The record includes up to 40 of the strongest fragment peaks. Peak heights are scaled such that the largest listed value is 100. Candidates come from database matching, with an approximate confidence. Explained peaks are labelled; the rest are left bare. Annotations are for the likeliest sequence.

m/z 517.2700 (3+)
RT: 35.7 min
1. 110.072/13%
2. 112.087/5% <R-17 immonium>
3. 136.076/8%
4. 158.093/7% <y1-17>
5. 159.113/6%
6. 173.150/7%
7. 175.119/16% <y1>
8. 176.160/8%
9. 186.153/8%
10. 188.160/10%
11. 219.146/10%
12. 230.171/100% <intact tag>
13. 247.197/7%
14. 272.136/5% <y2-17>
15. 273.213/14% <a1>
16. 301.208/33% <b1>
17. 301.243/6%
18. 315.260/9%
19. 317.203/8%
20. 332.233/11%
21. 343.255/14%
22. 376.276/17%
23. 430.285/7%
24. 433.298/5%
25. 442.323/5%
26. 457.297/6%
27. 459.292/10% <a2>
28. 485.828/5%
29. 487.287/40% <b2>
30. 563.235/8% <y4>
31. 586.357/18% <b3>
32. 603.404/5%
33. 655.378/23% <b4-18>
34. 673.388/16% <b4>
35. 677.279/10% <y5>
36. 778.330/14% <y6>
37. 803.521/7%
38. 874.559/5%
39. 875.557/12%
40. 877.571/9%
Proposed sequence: [TMT6plex]-AWVSVTNNC[Carbamidomethyl]NR, 0.90
Modified residues: a TMT 6/10/11-plex tag on the N-terminus and carbamidomethylation on C9
Precursor error: +13.6 ppm
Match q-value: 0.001
Protein: Titin (Ttn, A2ASS6)
Protein positions: 28112-28122
Protein's organism: Mus musculus
Residues whose order the peaks leave open: N8-N10

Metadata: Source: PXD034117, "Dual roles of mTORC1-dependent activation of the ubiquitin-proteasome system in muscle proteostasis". Sample source (organism): Mus musculus. Conditions of this sample: material: skeletal muscle. enzyme=trypsin. Instrument used: Q Exactive HF.